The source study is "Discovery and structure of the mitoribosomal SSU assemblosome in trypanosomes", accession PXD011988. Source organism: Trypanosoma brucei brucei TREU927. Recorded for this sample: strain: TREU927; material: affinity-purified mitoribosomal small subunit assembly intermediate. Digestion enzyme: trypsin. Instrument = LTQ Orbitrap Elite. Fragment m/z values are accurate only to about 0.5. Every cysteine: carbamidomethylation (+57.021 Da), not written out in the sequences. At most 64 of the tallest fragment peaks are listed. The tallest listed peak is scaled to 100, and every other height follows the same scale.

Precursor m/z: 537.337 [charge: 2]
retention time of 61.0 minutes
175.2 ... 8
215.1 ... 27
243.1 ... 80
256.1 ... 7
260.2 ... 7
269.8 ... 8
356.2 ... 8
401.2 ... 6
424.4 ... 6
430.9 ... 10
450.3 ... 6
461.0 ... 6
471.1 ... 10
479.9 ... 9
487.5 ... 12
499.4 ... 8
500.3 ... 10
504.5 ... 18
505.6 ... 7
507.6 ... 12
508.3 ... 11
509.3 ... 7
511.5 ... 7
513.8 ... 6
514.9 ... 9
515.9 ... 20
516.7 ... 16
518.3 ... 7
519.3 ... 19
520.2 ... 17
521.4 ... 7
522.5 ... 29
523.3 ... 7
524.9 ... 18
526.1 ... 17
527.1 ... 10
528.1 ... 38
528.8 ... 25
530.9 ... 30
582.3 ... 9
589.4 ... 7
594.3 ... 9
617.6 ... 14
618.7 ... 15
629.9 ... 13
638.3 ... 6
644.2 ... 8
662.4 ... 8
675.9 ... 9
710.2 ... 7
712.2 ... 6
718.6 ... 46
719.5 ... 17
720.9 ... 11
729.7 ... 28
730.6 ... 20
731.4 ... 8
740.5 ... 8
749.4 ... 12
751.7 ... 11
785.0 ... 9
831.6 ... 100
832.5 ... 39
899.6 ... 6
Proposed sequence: LELTLMLIK
Estimated confidence: fairly high, 95%
Intensity explained: 38%
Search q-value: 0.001
Protein: Uncharacterized protein (Tb11.01.3490, Q383B8)
Position in protein: 21-29
Taxon: Trypanosoma brucei
Peaks accounted for:
| m/z | ion |
|---|---|
| 260.2 | y2 |
| 504.5 | y4 |
| 617.6 | y5 |
| 718.6 | y6 |
| 831.6 | y7 |
| 243.1 | b2 |
| 356.2 | b3 |
| 899.6 | a8 |
| 528.1 | precursor-H2O++ |
| 505.6 | y4 isotope |
| 719.5 | y6 isotope |
| 832.5 | y7 isotope |